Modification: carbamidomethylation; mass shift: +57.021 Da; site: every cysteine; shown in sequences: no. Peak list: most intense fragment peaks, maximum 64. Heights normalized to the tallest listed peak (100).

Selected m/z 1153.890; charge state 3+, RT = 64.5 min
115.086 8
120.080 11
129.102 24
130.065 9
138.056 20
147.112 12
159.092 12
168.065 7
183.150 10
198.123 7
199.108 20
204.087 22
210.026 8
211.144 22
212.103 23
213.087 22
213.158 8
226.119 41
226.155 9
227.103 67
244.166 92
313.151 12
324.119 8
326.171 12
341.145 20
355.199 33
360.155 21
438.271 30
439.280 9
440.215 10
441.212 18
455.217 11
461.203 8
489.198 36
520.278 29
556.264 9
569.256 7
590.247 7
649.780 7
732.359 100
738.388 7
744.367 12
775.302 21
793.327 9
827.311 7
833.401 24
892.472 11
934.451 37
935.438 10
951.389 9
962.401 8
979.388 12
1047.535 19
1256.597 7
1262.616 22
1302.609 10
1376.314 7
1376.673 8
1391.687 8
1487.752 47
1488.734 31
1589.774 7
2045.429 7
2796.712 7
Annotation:
| m/z | ion |
|---|---|
| 147.112 | y1 |
| 244.166 | y2 |
| 520.278 | y4 |
| 732.359 | y6 |
| 833.401 | y7 |
| 934.451 | y8 |
| 1047.535 | y9 |
| 1262.616 | y11 |
| 1487.752 | y13 |
| 744.367 | y13^2 |
| 793.327 | b7 |
| 979.388 | b8 |
| 1302.609 | b11 |
| 129.102 | y1-H2O |
| 226.155 | y2-H2O |
| 355.199 | y3-H2O |
| 775.302 | b7-H2O |
| 183.150 | internal PL-CO |
| 198.123 | internal PQ-CO |
| 199.108 | internal TP |
| 211.144 | internal PL |
| 212.103 | internal NP |
| 213.087 | internal PD |
| 226.119 | internal PQ |
| 227.103 | internal PE |
| 313.151 | internal PQS |
| 326.171 | internal PEV |
| 341.145 | internal NPE |
| 360.155 | internal PDF |
| 438.271 | internal PLLN |
| 440.215 | internal NPEV |
| 441.212 | internal PQSQ |
| 455.217 | internal PEVE |
| 461.203 | internal TPDF |
| 489.198 | internal PDFE |
| 556.264 | internal PEVET |
| 120.080 | immonium F |
| 159.092 | immonium W |
Peptide matches:
* YGPDSSWWPLLNPEVETPQSQLTTPDFEPK at M+1 (90%)
Elemental formula: C159H228N36O51 | Theoretical neutral mass: 3457.6354 Da | Explained intensity: 79% | Residues the ladder does not order: Y1-W7, P9-L11, N12-T17, P18-Q19, S20-Q21, P25-D26, F27-E28

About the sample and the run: Sampled organism(s): Homo sapiens. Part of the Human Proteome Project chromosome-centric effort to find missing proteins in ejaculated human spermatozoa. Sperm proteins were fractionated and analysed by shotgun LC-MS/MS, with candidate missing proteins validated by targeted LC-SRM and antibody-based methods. Experimental condition: material: ejaculated spermatozoa. Fragmentation | HCD.